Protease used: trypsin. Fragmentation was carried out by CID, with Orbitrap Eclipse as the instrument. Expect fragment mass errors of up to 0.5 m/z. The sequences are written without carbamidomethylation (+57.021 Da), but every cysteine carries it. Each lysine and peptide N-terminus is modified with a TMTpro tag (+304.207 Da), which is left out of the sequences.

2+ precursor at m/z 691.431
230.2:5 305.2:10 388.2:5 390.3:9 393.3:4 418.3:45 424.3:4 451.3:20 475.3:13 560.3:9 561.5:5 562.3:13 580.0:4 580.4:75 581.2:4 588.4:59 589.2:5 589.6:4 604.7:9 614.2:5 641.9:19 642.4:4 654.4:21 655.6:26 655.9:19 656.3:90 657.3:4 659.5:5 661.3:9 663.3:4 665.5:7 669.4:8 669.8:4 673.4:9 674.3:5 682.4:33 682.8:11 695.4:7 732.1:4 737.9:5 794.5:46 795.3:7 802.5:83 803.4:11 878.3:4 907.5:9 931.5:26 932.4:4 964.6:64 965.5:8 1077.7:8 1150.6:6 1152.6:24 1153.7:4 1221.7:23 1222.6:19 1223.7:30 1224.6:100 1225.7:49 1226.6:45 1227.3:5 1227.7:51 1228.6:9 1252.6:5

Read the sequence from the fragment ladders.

The precursor has m/z 691.431 and charge 2+, which gives a neutral mass of 1380.847 Da.

The y ladder begins at 19.018 (water plus a proton) and is read from the C-terminus:
y1 451.3: +432.3 = K(+304.21)
y2 580.4: +129.1 = E
y3 695.4: +115.0 = D
y4 794.5: +99.1 = V
y5 907.5: +113.0 = L/I
y6 964.6: +57.1 = G
Interval from the last y ion to the full peptide (MH+): 417.3 = L/I with the terminal +304.21

b ions: N-terminus first, starting mass one proton (1.007):
b1 418.3: +417.3 = L/I with the terminal +304.21
b2 475.3: +57.0 = G
b3 588.4: +113.1 = L/I
b5 802.5: +214.1 = a mass that would fit D + V, or L/I + T
b6 931.5: +129.0 = E
Final b -> MH+ less water: 432.3 = K(+304.21)

The match is LGIVDEK (calculated mass 1380.847 Da). These steps cannot tell L from I.

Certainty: confident, 99%
Fragment assignments:
802.5  b5+
580.4  y2+
964.6  y6+
588.4  b3+
794.5  y4+
418.3  b1+
682.4  parent-H2O++
931.5  b6+
451.3  y1+
475.3  b2+
562.3  y2-H2O+
803.4  b5+ isotope
907.5  y5+
560.3  a3+
390.3  a1+
669.4  b4-H2O+
965.5  y6+ isotope
795.3  y4+ isotope
695.4  y3+
659.5  a4+
932.4  b6+ isotope
581.2  y2+ isotope